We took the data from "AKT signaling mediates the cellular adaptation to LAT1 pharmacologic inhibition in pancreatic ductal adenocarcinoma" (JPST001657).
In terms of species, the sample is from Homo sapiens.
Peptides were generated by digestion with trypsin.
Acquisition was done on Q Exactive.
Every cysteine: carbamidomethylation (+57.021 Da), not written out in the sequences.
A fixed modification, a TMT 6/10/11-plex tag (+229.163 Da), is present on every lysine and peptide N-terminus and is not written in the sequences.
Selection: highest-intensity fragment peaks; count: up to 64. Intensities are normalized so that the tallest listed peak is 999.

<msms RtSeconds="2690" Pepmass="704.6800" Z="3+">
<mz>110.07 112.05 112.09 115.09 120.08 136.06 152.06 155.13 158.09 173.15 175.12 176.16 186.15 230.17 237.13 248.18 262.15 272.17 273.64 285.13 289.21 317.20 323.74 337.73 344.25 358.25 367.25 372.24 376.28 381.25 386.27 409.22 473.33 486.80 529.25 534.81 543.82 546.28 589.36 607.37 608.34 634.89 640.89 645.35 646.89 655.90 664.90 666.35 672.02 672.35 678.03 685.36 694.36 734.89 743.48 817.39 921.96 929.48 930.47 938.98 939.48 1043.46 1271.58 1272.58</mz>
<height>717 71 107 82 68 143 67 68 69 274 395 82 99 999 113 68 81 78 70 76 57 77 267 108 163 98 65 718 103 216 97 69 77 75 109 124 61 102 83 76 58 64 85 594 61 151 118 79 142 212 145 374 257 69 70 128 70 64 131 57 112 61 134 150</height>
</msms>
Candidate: SKS[Phospho]PNNEGDVHFSR
Conf.: 99%
Modified residues: phosphorylation on S3; Molecular formula: C81[13C]8H141N24[15N]2O31P; Calculated monoisotopic mass: 2111.0203 Da; Error: -1.0 ppm; Protein: Zinc finger and BTB domain-containing protein 38 (ZBTB38, Q8NAP3); Residues: 307-320; Protein's organism: Homo sapiens
Marked peaks: 175.12 -> y1, 262.15 -> y2, 409.22 -> y3, 546.28 -> y4, 273.64 -> y4++, 645.35 -> y5, 817.39 -> y7, 1271.58 -> y11, 317.20 -> b1, 337.73 -> b2++, 158.09 -> y1-NH3, 529.25 -> y4-NH3, 743.48 -> b3-H3PO4, 372.24 -> b3-H3PO4++, 534.81 -> b6-H3PO4++, 685.36 -> b9-H3PO4++, 734.89 -> b10-H3PO4++, 289.21 -> a1, 672.02 -> prec-H3PO4+++, 237.13 -> int VH, 285.13 -> int HF, 110.07 -> H immonium, 112.09 -> R-NH3 immonium, 120.08 -> F immonium, 230.17 -> tag ion, 672.35 -> prec-H3PO4+++ 13C, 1272.58 -> y11 13C